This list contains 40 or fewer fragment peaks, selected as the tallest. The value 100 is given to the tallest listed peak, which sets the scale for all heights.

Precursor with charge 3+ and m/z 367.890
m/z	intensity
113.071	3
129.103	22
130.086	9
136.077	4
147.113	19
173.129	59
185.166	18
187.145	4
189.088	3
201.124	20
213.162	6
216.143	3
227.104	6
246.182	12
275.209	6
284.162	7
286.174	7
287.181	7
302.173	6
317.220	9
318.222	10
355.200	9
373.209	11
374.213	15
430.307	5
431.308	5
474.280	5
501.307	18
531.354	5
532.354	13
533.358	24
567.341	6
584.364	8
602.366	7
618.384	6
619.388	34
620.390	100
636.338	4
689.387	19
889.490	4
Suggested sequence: VLSLSTPEKK (near certain)
Modified residues: none
Monoisotopic mass: 1100.6441 Da
Intensity explained: 22%
Protein: Tryptophan--tRNA ligase, mitochondrial (MSW1, P04803)
Observed mass: 1100.648 Da
Stretches of unproven order: V1-L2, S3-L4, S5-T6, P7-E8
Peak identities:
129.103 → y1-18
130.086 → y1-17
147.113 → y1
185.166 → a2
213.162 → b2
275.209 → y2
501.307 → y4
689.387 → y6

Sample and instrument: The sample was taken from Saccharomyces cerevisiae. Sample details: material: mitochondria; genotype: wild type; method: Orbitrap Exploris 480, DDA positive mode. Proteolysis was carried out with trypsin. Method used for fragmentation: HCD.